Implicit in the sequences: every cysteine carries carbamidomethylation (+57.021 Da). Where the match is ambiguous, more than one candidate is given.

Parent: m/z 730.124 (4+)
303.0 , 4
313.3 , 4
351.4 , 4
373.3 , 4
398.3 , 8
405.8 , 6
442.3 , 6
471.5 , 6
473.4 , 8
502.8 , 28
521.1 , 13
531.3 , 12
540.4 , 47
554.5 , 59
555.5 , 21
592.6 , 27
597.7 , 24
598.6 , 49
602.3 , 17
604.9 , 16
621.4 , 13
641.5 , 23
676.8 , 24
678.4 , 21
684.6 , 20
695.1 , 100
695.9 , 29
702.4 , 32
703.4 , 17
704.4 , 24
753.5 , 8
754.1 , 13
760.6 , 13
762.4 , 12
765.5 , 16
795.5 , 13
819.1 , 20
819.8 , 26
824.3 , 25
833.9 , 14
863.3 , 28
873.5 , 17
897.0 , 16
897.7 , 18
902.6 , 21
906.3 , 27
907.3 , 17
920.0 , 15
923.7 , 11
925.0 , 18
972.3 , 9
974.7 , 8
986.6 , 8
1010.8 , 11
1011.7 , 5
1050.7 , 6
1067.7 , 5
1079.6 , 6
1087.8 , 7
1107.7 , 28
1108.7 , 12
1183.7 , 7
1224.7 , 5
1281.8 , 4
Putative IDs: no reliable match

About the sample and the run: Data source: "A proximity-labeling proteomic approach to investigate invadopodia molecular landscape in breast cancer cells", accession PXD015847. The sample is from Homo sapiens. Experimental condition: strain: MDA-MB-231; material: cells; extract: avidin pulldown of biotinylated proteins. Proteins were proteolysed with trypsin. Instrument of acquisition: LTQ Orbitrap Velos. MS2 resolution: low (0.5 m/z tolerance).